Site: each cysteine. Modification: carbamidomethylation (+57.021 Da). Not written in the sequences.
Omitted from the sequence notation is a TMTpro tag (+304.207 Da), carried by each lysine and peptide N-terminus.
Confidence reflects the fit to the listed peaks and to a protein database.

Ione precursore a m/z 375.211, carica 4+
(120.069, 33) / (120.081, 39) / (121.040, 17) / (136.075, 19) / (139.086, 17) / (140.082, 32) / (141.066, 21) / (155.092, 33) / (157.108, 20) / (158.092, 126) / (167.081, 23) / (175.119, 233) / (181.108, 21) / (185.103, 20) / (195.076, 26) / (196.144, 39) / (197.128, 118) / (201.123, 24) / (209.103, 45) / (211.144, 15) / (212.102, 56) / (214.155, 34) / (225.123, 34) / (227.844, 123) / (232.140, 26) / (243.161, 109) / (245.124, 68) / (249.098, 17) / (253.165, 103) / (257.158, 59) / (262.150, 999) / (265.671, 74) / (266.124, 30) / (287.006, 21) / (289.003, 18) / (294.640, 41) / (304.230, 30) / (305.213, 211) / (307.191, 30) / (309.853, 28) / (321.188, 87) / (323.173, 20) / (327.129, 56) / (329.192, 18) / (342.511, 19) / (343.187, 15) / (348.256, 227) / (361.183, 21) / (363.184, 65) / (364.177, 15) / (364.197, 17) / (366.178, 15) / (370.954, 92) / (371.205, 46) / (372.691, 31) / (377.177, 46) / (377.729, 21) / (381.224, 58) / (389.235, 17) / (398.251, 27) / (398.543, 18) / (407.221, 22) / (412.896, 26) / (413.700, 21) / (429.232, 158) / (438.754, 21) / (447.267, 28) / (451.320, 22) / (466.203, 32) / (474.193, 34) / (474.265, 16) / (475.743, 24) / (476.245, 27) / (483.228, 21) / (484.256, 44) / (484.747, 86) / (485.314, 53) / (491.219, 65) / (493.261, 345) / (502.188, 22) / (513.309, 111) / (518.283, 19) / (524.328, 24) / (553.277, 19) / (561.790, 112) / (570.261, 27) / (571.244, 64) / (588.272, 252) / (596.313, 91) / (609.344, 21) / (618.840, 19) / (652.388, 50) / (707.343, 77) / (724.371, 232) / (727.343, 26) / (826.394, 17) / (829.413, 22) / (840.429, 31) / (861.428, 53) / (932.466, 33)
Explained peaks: y1 +R = 175.12, y2 +S = 262.15, y3 +D = 377.18, y4 +N = 491.22, y5 +P = 588.27, y5++ = 294.64, y6++ +R = 372.69, y7++ +L = 429.23, y8++ +Q = 493.26, y9++ +H = 561.79, b2 +AH = 513.31, b2++ = 257.16, b3++ +Q = 321.19, b4++ +L = 377.73, b8++ = 618.84, b8+++ = 412.90, y1-H2O = 157.11, y1-NH3 = 158.09, y2-NH3 = 245.12, y4-NH3 = 474.19, y5-H2O = 570.26, y5-NH3 = 571.24, y6-NH3 = 727.34, y6-NH3++ = 364.18, y7-NH3 = 840.43, y8-H2O++ = 484.26, y8-NH3++ = 484.75, y9-NH3++ = 553.28, b5-NH3++ = 447.27, a1 = 348.26, a2 = 485.31, precursor-NH3++++ = 370.95, internal-PN = 212.10, internal-HQ = 266.12, internal-PND = 327.13, internal-QLR = 398.25, internal-RPND = 483.23, cleaved tag = 305.21, precursor-NH3++++ isotope = 371.21
Sequence: AHQLRPNDSR 0.99
Formula: C56[13C]7H105N21[15N]2O19
Theoretical neutral mass: 1496.8133 Da
Cleavages seen: 9 of 9
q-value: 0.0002
Protein match: Cell division cycle protein 23 homolog (CDC23, Q9UJX2)
Position in protein: 425-434
Residues whose order the peaks leave open: none

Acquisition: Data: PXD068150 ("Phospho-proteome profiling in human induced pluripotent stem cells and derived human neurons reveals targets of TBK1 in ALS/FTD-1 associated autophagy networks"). The sample was sourced from Homo sapiens. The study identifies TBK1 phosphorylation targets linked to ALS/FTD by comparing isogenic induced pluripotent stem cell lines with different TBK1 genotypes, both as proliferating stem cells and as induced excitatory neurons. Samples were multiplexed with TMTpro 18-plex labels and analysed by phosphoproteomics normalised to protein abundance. The sample: method: TMTpro 18-plex, Orbitrap HCD MS2. The peptides result from digestion with trypsin. Fragmentation type: HCD.